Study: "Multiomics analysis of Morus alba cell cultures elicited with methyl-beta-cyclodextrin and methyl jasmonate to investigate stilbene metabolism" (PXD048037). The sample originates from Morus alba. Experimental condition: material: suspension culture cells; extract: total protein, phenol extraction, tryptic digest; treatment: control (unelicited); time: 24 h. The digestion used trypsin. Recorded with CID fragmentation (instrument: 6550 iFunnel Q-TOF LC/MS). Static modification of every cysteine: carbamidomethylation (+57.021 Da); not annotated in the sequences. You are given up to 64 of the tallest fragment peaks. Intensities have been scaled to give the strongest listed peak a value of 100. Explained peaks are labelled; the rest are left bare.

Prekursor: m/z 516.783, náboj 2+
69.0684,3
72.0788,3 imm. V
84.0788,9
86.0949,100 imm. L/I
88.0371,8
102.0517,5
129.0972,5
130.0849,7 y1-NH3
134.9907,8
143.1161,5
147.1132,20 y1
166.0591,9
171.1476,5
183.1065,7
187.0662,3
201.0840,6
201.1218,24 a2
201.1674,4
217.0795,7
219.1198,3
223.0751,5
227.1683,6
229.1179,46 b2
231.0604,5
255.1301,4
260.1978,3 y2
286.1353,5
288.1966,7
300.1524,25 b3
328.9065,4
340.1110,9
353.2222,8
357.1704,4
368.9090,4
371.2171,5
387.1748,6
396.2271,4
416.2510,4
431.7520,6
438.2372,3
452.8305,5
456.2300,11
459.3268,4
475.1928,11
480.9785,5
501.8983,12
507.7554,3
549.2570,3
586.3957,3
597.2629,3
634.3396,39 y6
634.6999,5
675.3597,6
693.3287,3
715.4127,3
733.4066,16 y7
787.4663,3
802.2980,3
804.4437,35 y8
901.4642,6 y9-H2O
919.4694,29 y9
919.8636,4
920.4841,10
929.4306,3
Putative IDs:
* IDAVDASTIK, probability 0.99
Modified residues: none | Theoretical neutral mass: 1031.5499 Da | Matched intensity: 56% | Cleavages seen: 6 of 9 | Source protein: mitochondrial processing peptidase (L484_021009, W9QID6) | Position in protein: 487-496 | Neutral mass: 1031.551 Da